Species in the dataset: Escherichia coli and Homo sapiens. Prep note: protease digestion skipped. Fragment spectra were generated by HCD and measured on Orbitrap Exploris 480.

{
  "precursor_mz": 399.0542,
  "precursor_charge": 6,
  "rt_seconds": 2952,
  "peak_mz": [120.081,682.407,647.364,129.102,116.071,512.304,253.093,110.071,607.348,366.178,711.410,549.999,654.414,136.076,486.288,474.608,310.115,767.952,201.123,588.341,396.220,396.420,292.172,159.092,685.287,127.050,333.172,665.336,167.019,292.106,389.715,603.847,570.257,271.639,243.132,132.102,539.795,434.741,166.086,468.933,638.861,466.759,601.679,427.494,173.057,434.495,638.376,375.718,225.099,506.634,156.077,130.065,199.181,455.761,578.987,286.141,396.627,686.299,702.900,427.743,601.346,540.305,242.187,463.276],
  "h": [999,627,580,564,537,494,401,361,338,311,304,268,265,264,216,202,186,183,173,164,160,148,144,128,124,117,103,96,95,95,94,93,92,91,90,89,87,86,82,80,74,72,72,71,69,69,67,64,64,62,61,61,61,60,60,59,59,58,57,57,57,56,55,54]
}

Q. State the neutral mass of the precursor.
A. Using (m/z − 1.00728) × 6, the mass is 2388.282 Da.

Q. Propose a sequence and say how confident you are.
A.
* GDHIFGDILKSKKRQGWRTF | confident

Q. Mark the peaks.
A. 110.071 -> imm H, 120.081 -> imm F, 159.092 -> imm W, 166.086 -> y1, 173.057 -> b2, 225.099 -> int DH-CO, 242.187 -> int LK, 253.093 -> int DH, 286.141 -> int GDI, 292.106 -> b3-H2O, 310.115 -> b3, 366.178 -> int DHI, 396.220 -> prec-NH3(6+), 474.608 -> y11(3+), 512.304 -> y12(3+), 539.795 -> y8(2+), 549.999 -> y13(3+), 588.341 -> y14(3+), 603.847 -> y9(2+), 607.348 -> y15(3+), 647.364 -> y10(2+), 702.900 -> y11-NH3(2+), 711.410 -> y11(2+), 767.952 -> y12(2+)

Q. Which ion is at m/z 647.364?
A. m/z 647.364 is y10(2+): the last 10 residues (SKKRQGWRTF), charge 2+.